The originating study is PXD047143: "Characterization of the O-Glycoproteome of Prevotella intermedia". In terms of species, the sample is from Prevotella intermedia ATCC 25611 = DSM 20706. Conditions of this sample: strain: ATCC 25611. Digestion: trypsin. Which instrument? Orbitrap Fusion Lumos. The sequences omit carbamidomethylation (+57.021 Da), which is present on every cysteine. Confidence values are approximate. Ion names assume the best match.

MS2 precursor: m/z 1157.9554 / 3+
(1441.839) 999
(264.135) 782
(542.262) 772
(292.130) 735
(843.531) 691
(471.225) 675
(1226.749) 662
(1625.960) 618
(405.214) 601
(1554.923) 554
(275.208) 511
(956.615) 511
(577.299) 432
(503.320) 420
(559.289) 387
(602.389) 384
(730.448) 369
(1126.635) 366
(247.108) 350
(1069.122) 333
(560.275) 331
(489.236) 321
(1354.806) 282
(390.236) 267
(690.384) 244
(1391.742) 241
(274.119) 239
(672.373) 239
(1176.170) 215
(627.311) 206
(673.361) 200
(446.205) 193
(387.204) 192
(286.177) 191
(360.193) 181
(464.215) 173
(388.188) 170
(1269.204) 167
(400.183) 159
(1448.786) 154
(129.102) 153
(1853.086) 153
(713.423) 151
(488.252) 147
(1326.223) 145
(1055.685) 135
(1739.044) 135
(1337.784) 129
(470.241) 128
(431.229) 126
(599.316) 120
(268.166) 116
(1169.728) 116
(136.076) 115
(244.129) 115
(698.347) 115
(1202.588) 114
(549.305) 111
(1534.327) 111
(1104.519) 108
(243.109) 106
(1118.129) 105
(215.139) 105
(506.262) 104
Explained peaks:
275.208	y2 +KK
390.236	y3 +D
503.320	y4 +L
602.389	y5 +V
730.448	y6 +Q
843.531	y7 +L
956.615	y8 +I
1055.685	y9 +V
1169.728	y10 +N
1226.749	y11 +G
1354.806	y12 +Q
1441.839	y13 +S
1554.923	y14 +L
1625.960	y15 +A
1739.044	y16 +L
1853.086	y17 +N
1069.122	y20(2+) +GVQ
1126.635	y21(2+) +N[Deamidated]
1176.170	y22(2+) +V
1269.204	y24(2+) +GE
1326.223	y25(2+) +N
1391.742	y26(2+) +M
1534.327	y29(2+) +TAI
292.130	b2 +QY
405.214	b3 +I
506.262	b4 +T
577.299	b5 +A
690.384	b6 +I
129.102	y1-H2O
713.423	y6-NH3
1337.784	y12-NH3
1118.129	y21-NH3(2+)
274.119	b2-H2O
387.204	b3-H2O
388.188	b3-NH3
488.252	b4-H2O
489.236	b4-NH3
559.289	b5-H2O
560.275	b5-NH3
672.373	b6-H2O
673.361	b6-NH3
1202.588	b11-H2O
264.135	a2
549.305	a5
215.139	int IT
243.109	int QN
244.129	int DK
268.166	int ITA-H2O
286.177	int ITA
400.183	int NGEV
136.076	imm Y
Assignment: QYITAIMNGEVN[Deamidated]GVQNLALSQGNVILQVLDKK (98%)
Modified residues: deamidation on N12 | Chemical formula: C152H255N41O49S | Calculated monoisotopic mass: 3470.8443 Da | Explained intensity: 82%